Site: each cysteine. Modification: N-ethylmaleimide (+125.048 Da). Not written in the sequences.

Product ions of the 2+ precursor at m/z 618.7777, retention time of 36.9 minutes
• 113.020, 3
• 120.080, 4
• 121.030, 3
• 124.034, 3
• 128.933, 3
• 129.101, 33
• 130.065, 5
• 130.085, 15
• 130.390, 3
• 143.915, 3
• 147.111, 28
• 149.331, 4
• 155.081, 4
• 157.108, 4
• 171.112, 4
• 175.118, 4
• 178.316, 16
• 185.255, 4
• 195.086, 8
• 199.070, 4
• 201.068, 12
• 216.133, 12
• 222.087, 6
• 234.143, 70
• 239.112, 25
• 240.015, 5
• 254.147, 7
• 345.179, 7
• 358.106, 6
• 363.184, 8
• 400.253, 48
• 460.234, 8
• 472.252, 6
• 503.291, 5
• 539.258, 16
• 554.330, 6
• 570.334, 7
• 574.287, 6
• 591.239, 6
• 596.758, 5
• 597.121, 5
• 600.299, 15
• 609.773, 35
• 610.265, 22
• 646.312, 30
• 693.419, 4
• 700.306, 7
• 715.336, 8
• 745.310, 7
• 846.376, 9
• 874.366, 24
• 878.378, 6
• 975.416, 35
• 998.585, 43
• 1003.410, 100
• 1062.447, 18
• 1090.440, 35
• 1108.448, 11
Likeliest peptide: RAMTWCESK
Confidence: almost certain, 99%
Modified residues: only the fixed ones | Monoisotopic mass: 1235.5427 Da | Mass error: -1.5 ppm | Measured neutral mass: 1235.541 Da | Residues whose order the peaks leave open: R1-M3
Fragment matches: y1-H2O at 129.101, y1-NH3 at 130.085, y1 at 147.111, y2-H2O at 216.133, y2 at 234.143, y3-H2O at 345.179, int(CE) at 358.106, y3 at 363.184, b4 at 460.234, y4 at 591.239, parent-H2O++ at 609.773, parent-NH3++ at 610.265, b5 at 646.312, a6 at 846.376, b6 at 874.366, y6 at 878.378, a7 at 975.416, b7 at 1003.410, y8-H2O at 1062.447, b8 at 1090.440

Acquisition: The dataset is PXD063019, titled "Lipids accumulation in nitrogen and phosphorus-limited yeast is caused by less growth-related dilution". Species in the dataset: Yarrowia lipolytica and Rhodotorula toruloides. The sample: strain: IFO0880; material: cells; method: label-free data-dependent acquisition, Orbitrap Fusion Lumos. Proteolysis: trypsin. These are HCD spectra.